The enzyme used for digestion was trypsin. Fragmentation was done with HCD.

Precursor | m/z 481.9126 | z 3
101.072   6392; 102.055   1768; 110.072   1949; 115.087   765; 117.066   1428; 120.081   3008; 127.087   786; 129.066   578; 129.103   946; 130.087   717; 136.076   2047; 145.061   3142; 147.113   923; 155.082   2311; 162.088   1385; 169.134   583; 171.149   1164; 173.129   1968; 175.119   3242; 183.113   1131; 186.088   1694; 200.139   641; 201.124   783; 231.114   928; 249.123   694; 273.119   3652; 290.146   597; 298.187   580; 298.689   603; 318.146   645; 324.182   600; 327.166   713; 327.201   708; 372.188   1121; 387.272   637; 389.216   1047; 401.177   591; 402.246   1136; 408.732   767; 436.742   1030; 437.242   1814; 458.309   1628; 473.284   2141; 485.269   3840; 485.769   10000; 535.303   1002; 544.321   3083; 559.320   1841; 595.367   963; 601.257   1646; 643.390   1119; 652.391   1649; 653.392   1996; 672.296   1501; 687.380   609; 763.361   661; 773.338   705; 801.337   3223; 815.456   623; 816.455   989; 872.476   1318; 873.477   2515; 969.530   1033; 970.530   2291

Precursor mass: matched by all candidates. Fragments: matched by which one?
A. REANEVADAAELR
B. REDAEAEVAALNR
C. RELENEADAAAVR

The answer is B, REDAEAEVAALNR. The number of matched b and y ions is 2 for A, 9 for B and 1 for C.

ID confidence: 0.99
Interpreted peaks:
102.055  immonium E
175.119  y1
401.177  b3
402.246  y3
473.284  y4
544.321  y5
601.257  b5
643.390  y6
672.296  b6
801.337  b7
Further peaks fit a co-eluting peptide: SGQVVPGYGHAVLR [z=3] - b2 145.061, b3 273.119, b4 372.188, y3 387.272, y4 458.309, y5 595.367, y6 652.391, y7 815.456, y8 872.476, y9 969.530